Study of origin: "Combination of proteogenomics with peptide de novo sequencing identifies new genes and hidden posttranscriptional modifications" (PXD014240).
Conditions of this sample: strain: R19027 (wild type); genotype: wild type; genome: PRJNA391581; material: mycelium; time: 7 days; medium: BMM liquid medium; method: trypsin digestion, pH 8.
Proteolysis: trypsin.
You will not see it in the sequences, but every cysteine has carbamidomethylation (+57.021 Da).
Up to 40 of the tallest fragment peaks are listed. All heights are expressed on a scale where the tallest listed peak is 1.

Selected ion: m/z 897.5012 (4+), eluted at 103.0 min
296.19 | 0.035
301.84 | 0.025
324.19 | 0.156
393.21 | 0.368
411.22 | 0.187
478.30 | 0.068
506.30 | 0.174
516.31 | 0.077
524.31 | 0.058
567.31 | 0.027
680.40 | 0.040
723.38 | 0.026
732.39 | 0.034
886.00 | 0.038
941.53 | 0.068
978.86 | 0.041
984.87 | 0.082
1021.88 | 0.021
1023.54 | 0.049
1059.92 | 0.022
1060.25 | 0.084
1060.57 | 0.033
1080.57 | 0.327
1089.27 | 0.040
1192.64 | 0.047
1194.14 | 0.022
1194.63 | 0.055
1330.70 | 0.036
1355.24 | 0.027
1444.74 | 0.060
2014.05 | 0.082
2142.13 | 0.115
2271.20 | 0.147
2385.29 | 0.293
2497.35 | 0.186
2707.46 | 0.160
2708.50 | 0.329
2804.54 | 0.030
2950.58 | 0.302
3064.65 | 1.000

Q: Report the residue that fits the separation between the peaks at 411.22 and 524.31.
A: The spacing comes out at 113.09. That corresponds to leucine or isoleucine (L/I), residue mass 113.08.

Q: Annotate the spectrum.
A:
b3 324.19
b4-H2O 393.21
b4 411.22
b5-H2O 506.30
y4 516.31
b5 524.31
y6 732.39
y26+++ 1021.88
y8 1023.54
y9 1080.57
y20++ 1192.64
y11 1330.70
b24-H2O++ 1355.24
y12 1444.74
y17 2014.05
y18 2142.13
y19 2271.20
y21 2497.35
y23 2707.46
y24-NH3 2804.54
y25 2950.58

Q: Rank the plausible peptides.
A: [Gln->pyro-Glu]-QVLSILENPLLLEKEDVLINHLGYKTDVIER
ID confidence: 99%

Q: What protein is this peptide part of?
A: Glutamate pyruvate transaminase (SMACR_06144, A0A8S8ZJI5), residues 73 to 103.